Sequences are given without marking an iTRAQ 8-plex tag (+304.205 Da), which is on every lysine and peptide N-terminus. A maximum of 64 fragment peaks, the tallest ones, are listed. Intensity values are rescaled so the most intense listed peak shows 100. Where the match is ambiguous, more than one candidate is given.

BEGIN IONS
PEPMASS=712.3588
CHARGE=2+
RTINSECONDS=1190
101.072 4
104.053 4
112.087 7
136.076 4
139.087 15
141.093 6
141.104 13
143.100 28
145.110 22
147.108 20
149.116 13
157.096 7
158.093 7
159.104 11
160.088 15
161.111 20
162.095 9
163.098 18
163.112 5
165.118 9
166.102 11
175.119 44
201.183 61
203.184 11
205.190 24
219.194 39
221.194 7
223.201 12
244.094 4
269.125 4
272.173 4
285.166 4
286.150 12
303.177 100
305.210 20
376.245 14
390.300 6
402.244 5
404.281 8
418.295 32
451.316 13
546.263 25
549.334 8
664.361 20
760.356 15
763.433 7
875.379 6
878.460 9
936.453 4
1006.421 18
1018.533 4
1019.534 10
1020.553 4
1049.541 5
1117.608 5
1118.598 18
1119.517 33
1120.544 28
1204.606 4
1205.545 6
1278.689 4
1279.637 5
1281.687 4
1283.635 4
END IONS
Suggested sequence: LMDVDQDQR
Confidence in the match: 99%
Other candidates: none in contention
Formula: C51[13C]7H98N17[15N]O21S
Precursor mass error: -3.5 ppm
Matched intensity: 38%
Bonds covered: 7 of 8
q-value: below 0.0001
Observed mass: 1422.703 Da
Residues the ladder does not order: Q6-D7
Explained peaks: 175.12 y1; 303.18 y2; 546.26 y4; 760.36 y6; 875.38 y7; 1006.42 y8; 418.30 b1; 549.33 b2; 664.36 b3; 763.43 b4; 878.46 b5; 158.09 y1-17; 285.17 y2-18; 286.15 y2-17; 390.30 a1; 101.07 Imm-Q; 104.05 Imm-M; 112.09 Imm-R-17; 305.21 cleaved tag

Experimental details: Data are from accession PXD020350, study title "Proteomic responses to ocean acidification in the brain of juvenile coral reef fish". Sample source (organism): Acanthochromis polyacanthus. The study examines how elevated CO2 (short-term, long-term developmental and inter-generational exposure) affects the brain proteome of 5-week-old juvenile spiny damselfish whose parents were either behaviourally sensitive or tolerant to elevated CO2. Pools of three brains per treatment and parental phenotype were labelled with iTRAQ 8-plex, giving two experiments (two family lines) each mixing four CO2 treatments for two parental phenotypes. Conditions of this sample: material: whole brain; time: juvenile, 5 weeks old; extract: protein, tryptic peptides, SCX fractionated; mixed channels: control and elevated CO2 (short-term, long-term, inter-generational) for sensitive and tolerant parental phenotypes. Digestion of the proteins employed trypsin. Instrument | Q Exactive HF.